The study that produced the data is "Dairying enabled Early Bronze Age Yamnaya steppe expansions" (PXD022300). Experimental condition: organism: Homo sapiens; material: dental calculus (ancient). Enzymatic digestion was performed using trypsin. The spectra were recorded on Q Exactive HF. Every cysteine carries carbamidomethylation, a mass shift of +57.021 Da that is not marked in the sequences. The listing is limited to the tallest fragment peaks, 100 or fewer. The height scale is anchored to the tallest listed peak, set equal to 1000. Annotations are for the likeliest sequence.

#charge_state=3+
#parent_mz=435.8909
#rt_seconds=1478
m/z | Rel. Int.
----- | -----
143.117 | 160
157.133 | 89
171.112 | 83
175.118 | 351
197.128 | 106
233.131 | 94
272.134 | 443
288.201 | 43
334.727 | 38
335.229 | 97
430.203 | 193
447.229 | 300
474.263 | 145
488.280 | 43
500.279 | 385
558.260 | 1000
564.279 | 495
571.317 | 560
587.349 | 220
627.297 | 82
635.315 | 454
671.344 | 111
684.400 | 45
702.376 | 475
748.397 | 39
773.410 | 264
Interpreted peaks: {"175.12": "y1", "272.13": "b2", "288.20": "y2", "430.20": "b4", "500.28": "y4-CH4SO", "558.26": "b5", "564.28": "y4", "571.32": "y5-CH4SO", "635.32": "y5", "671.34": "b6", "684.40": "y6-CH4SO", "748.40": "y6"}
Possible identities:
1) RN[Deamidated]TGQLAEM[Oxidation]IR, very likely
Molecular formula: C52H92N18O19S
Intensity explained: 65%
Bond coverage: 7 of 10
Precursor neutral mass: 1304.651 Da
Residues whose order the peaks leave open: R1-N2, T3-G4, E8-M9